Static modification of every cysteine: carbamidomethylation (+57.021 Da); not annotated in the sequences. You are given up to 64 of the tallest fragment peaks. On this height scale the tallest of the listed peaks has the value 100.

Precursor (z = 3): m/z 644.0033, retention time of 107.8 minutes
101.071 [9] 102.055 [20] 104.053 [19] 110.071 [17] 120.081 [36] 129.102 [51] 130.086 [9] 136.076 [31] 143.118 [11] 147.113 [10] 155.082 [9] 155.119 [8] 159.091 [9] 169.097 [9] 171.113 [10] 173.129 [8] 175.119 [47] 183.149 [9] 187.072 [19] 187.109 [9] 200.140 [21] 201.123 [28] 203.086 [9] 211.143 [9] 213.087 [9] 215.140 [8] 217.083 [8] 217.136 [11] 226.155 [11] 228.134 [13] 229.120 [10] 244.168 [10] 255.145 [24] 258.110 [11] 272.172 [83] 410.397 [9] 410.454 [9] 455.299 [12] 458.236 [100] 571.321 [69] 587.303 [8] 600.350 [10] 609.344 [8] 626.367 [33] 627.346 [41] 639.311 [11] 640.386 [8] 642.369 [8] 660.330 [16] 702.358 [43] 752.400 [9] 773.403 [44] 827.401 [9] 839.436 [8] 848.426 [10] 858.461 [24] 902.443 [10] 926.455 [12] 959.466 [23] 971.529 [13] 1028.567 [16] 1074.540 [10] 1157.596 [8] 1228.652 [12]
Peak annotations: 175.119 -> y1 | 272.172 -> y2 | 458.236 -> y4 | 571.321 -> y5 | 702.358 -> y6 | 773.403 -> y7 | 902.443 -> y8 | 959.466 -> y9 | 858.461 -> b8 | 971.529 -> b9 | 1028.567 -> b10 | 1157.596 -> b11 | 1228.652 -> b12 | 255.145 -> y2-NH3 | 143.118 -> internal LG-CO | 171.113 -> internal LG | 173.129 -> internal LS-CO | 187.072 -> internal GQ(deam) | 201.123 -> internal LS | 203.086 -> internal AM | 217.083 -> internal TD | 229.120 -> internal DL | 258.110 -> internal GQ(deam)A | 102.055 -> immonium E | 104.053 -> immonium M
Putative peptide: KLAELSTDLGQ(deam)AMLGEPR
Certainty: 99%
Other possibilities: -
PTMs: deamidation on Q11
Mass error: +0.2 ppm
Intensity explained: 56%
Bonds covered: 9 of 17
Order taken from the database: K1-D8, G15-E16

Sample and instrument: Derived from Dreissena rostriformis bugensis. Conditions of this sample: material: digestive gland. Digestion enzyme: trypsin. The instrument was Q Exactive HF-X.